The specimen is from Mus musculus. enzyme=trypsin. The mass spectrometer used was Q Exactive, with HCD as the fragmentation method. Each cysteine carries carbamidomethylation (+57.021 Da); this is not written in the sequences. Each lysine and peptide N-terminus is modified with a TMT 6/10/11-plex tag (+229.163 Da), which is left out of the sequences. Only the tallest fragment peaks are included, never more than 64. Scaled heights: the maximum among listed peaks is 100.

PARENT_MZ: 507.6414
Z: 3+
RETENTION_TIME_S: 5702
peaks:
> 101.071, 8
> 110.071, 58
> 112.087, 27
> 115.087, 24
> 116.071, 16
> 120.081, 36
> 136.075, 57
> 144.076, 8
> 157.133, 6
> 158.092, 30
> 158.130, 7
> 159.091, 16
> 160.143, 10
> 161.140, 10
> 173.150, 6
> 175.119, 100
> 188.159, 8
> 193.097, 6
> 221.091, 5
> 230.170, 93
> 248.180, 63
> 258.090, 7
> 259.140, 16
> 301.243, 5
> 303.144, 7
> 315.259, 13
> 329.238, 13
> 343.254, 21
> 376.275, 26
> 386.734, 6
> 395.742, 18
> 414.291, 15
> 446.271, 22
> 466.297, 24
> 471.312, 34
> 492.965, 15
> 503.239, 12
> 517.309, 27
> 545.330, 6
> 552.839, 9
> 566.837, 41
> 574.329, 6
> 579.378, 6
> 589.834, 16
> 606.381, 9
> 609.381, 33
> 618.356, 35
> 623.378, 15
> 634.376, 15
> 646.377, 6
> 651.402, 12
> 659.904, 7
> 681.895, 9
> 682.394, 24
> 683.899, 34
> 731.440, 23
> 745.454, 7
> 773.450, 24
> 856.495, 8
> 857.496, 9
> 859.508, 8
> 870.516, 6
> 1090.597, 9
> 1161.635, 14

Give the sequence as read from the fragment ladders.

A precursor at m/z 507.6414 with charge 3+ means a neutral mass of 1519.902 Da.

y ions read from the C-terminal end; the starting point is water plus a proton (19.018):
y1 175.119: +156.101 = R
y ion 446.271: +271.152 = a gap that this step does not resolve
y ion 517.309: +71.038 = A
y ion 618.356: +101.047 = T
y ion 731.440: +113.084 = L/I
Remaining mass between the last y ion and MH+: 789.47 = a gap that this step does not resolve

From a start of one proton (1.007), the b ions read from the N-terminal end:
b1 343.254: +342.247 = L/I with the terminal +229.16
b2 414.291: +71.037 = A
b3 471.312: +57.021 = G
b4 634.376: +163.064 = Y

Given the precursor mass, the b ion at 634.376 and the y ion at 731.440 break bonds that are 156.10 apart: R

What the steps support is LAGYRLTA(271.152 Da)R; they leave the rest open. L is written for L/I.

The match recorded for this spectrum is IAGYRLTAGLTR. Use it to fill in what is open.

GLT accounts for the 271.152 gap (calc. 271.153).
Its calculated mass is 1519.904 Da, and the precursor gives 1519.902.

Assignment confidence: almost certain, 99%
Labelled peaks: 175.119 (y1) | 446.271 (y4) | 517.309 (y5) | 618.356 (y6) | 731.440 (y7) | 589.834 (y11^2) | 343.254 (b1) | 414.291 (b2) | 471.312 (b3) | 634.376 (b4) | 395.742 (b5^2) | 566.837 (b9^2) | 623.378 (b10^2) | 158.092 (y1-NH3) | 259.140 (y2-NH3) | 870.516 (y8-NH3) | 1090.597 (y10-NH3) | 1161.635 (y11-NH3) | 773.450 (b5-NH3) | 386.734 (b5-H2O^2) | 315.259 (a1) | 606.381 (a4) | 193.097 (internal-GY-CO) | 221.091 (internal-GY) | 112.087 (imm. R-NH3) | 136.075 (imm. Y) | 230.170 (tag ion)